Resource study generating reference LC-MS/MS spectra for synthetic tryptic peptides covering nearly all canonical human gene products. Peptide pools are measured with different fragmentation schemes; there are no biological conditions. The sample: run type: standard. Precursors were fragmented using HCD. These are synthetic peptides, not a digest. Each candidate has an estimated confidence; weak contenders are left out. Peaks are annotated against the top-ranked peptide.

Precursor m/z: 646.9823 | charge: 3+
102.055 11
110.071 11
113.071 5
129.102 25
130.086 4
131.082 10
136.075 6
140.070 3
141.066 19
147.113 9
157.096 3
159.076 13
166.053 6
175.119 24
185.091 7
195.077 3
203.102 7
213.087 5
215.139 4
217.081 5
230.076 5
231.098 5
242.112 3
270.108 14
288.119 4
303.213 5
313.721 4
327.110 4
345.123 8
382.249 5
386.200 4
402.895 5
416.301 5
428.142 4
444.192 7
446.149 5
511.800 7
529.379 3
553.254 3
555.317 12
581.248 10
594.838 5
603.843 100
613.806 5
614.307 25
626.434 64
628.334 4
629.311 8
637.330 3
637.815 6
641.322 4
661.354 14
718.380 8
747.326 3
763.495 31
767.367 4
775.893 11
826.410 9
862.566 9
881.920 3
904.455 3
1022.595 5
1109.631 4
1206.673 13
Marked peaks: 175.119: y_1, 303.213: y_2, 416.301: y_3, 529.379: y_4, 626.434: y_5, 313.721: y_5++, 763.495: y_6, 382.249: y_6++, 862.566: y_7, 1022.595: y_8, 511.800: y_8++, 1109.631: y_9, 555.317: y_9++, 1206.673: y_10, 603.843: y_10++, 661.354: y_11++, 718.380: y_12++, 775.893: y_13++, 826.410: y_14++, 159.076: b_2, 288.119: b_3, 594.838: y_10-H2O++, 767.367: y_13-NH3++, 881.920: y_15-H2O++, 141.066: b_2-H2O, 270.108: b_3-H2O, 131.082: a_2, 157.096: int. PS-CO, 185.091: int. PS, 203.102: int. TE-CO, 213.087: int. DP, 217.081: int. TD, 230.076: int. DN, 231.098: int. TE, 327.110: int. PSC(cam)-H2O, 345.123: int. PSC(cam), 444.192: int. PSC(cam)V, 446.149: int. TDND, 581.248: int. PSC(cam)VH, 102.055: imm(E), 110.071: imm(H)
Putative IDs:
#1 GTETDNDPSC(cam)VHPIIKR - very high
Formula: C80H131N25O29S; Calculated mass: 1937.9265 Da; Mass error: -0.7 ppm; Observed mass: 1937.925 Da; Stretches of unproven order: G1-T2